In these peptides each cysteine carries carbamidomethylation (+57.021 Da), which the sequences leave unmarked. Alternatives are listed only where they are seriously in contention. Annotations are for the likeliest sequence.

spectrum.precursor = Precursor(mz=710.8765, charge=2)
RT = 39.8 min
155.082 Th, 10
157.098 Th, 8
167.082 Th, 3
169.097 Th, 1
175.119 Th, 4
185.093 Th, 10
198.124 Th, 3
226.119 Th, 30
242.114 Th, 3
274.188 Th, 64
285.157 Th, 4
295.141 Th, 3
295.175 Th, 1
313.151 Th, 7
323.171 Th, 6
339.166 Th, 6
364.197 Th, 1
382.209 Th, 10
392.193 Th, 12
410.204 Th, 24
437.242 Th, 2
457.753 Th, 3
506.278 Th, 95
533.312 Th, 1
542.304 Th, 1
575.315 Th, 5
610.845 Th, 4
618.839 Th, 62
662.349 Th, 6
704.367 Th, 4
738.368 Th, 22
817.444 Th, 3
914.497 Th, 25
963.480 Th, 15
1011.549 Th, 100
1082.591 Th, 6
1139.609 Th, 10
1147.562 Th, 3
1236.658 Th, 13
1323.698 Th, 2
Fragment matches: 175.12 is y1 +R; 274.19 is y2 +V; 575.32 is y5 +SVD; 817.44 is y7 +LE; 914.50 is y8 +P; 457.75 is y8^2; 1011.55 is y9 +P; 506.28 is y9^2; 1082.59 is y10 +A; 1139.61 is y11 +G; 1236.66 is y12 +P; 618.84 is y12^2; 1323.70 is y13 +S; 662.35 is y13^2; 185.09 is b2 +PS; 339.17 is b4 +PG; 410.20 is b5 +A; 1147.56 is b12; 167.08 is b2-H2O; 392.19 is b5-H2O; 157.10 is a2; 382.21 is a5; 155.08 is PG internal; 169.10 is AP internal; 226.12 is PGA internal; 242.11 is SPG internal; 313.15 is SPGA internal; 323.17 is PGAP internal; 437.24 is PPLE internal; 533.31 is PGAPPL internal
Suggested sequence: PSPGAPPLESVDVR
Chance of being right: 99%
Other contenders: none close
Organism: Homo sapiens

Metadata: Derived from Homo sapiens. Ion dissociation was performed by HCD.